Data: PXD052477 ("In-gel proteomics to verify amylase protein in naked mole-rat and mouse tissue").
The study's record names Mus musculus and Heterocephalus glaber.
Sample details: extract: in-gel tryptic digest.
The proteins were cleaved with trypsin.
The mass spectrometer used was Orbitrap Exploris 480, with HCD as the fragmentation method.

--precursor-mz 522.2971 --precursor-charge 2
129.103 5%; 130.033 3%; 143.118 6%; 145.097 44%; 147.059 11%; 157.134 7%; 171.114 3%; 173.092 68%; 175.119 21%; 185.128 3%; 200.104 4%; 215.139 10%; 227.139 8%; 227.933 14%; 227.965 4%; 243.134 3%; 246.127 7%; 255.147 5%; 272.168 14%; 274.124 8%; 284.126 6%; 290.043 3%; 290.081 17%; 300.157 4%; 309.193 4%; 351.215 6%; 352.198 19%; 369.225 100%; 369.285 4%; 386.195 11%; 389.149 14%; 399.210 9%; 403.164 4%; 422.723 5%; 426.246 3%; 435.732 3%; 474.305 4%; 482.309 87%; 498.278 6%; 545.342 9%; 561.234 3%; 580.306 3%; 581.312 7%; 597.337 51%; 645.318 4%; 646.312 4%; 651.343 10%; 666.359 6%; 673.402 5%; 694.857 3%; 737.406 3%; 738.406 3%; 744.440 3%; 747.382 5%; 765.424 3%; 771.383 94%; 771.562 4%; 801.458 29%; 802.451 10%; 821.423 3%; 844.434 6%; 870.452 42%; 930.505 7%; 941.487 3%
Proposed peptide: LEGAQASVLR
Probability: 0.90
Error: +2.4 ppm; Matched intensity: 11%; Observed mass: 1042.580 Da; Residues whose order the peaks leave open: S7-L9
Labelled peaks:
175.119 y1
474.305 y4
545.342 y5
673.402 y6
744.440 y7
801.458 y8
930.505 y9
243.134 b2
300.157 b3
215.139 a2
Looks chimeric with: TAIC[Carbamidomethyl]DIPPR (2+, m/z 521.77): b2 173.092, y3 369.225, y4 482.309, b5 561.234, y5 597.337, y7 870.452, y8 941.487